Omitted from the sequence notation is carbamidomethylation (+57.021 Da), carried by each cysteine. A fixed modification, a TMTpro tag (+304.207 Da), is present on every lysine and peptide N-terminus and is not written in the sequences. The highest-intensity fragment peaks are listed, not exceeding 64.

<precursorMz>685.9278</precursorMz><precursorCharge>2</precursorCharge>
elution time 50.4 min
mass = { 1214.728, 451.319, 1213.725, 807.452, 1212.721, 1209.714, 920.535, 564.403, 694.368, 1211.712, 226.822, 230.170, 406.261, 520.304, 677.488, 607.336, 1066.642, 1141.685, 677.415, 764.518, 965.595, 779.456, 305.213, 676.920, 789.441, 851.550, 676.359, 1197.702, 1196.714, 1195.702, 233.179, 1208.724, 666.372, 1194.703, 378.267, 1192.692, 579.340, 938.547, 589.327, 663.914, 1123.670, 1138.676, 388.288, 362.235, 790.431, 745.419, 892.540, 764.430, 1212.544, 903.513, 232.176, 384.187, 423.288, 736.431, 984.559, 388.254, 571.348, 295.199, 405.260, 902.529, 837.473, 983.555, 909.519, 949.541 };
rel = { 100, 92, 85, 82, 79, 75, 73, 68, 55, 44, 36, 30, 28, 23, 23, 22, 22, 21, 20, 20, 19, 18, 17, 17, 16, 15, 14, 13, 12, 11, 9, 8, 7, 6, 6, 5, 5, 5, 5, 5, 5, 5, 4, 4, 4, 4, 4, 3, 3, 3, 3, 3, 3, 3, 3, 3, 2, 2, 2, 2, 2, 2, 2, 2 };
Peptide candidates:
  TNSSIIK: very strong, 99%
Modified residues: only the fixed ones
Calculated monoisotopic mass: 1369.8426 Da
Bond coverage: 6 of 6
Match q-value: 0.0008
Neutral mass: 1369.841 Da
Residues the ladder does not order: none
Peak labels:
- 451.319: y1
- 807.452: b5
- 920.535: b6
- 564.403: y2
- 694.368: b4
- 406.261: b1
- 520.304: b2
- 677.488: y3
- 607.336: b3
- 677.415: p-NH3²⁺
- 764.518: y4
- 965.595: y6
- 779.456: a5
- 305.213: tag ion
- 676.920: p-H2O²⁺
- 789.441: b5-H2O
- 851.550: y5
- 676.359: b4-H2O
- 666.372: a4
- 378.267: a1
- 579.340: a3
- 589.327: b3-H2O
- 790.431: b5-NH3
- 892.540: a6
- 903.513: b6-NH3
- 902.529: b6-H2O

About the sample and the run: Sample source (organism): Bdellovibrio bacteriovorus HD100. Conditions of this sample: strain: HD100 and K-12 MG1655; material: cell pellet; genotype: wild type; medium: Ca/HEPES buffer. Cleaved with trypsin. The data come from Orbitrap Fusion Lumos.